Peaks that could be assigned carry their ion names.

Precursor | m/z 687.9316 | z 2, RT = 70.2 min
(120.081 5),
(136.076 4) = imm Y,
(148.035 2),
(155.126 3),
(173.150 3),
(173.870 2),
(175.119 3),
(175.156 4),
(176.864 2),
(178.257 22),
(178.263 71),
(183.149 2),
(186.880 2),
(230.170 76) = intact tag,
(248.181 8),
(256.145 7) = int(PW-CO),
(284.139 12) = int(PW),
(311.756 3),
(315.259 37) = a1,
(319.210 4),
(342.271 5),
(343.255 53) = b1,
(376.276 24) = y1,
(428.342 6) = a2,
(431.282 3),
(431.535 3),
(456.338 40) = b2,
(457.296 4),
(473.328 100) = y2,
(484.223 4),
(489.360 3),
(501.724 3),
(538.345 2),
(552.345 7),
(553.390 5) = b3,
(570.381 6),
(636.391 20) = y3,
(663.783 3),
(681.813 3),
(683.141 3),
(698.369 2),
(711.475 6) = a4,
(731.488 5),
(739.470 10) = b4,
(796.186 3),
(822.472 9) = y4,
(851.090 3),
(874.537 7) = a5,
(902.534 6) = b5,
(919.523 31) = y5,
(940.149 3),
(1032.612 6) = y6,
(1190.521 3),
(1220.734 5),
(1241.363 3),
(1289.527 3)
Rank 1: [+229.1629]-ILPWYPK[+229.1629]
Assignment confidence: 99%
Competing matches: none in contention
Cleavages seen: 6 of 6
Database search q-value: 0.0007
Observed mass: 1373.849 Da
Order not shown by the fragments: none

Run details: Organism: Cricetulus griseus. Sample conditions: tmt channels: CHO-K1-IgG cells, CHL-YN-IgG cells, lung tissue (triplicates); fraction: 23. Protease for the digest: trypsin. Note that the data were acquired on Orbitrap Fusion Lumos with HCD fragmentation.